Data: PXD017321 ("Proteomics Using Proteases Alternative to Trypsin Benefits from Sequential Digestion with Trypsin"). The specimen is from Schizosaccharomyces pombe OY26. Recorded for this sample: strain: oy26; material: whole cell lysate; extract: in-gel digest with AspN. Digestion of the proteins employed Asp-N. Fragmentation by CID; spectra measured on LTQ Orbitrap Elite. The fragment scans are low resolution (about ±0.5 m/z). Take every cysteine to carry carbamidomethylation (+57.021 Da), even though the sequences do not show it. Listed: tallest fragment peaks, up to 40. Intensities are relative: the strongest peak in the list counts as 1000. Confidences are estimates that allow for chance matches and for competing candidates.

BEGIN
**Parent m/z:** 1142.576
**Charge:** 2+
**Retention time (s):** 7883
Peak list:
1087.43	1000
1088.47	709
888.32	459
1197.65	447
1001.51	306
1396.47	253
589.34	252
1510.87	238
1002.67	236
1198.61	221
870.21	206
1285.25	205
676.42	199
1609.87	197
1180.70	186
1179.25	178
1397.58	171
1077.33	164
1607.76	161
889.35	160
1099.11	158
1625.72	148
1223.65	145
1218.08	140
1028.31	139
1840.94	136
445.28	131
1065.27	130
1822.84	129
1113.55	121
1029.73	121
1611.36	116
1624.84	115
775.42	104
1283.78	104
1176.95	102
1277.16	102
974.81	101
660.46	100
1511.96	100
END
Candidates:
1. (+26)-DGIGGAYAENLPVILVSGSPNTN (0.30)
2. another sequence or form (0.70)
Peaks accounted for: 445.28 y4+, 589.34 y6+, 660.46 b7+, 676.42 y7+, 775.42 y8+, 888.32 y9+, 889.35 y9+ iso1, 1001.51 y10+, 1002.67 y10+ iso1, 1087.43 b11+, 1088.47 b11+ iso1, 1180.70 y12-NH3+, 1197.65 y12+, 1198.61 y12+ iso1, 1283.78 b13+, 1396.47 b14+, 1397.58 b14+ iso1, 1607.76 y16-NH3+, 1624.84 y16+, 1822.84 b19-NH3+, 1840.94 y18-H2O+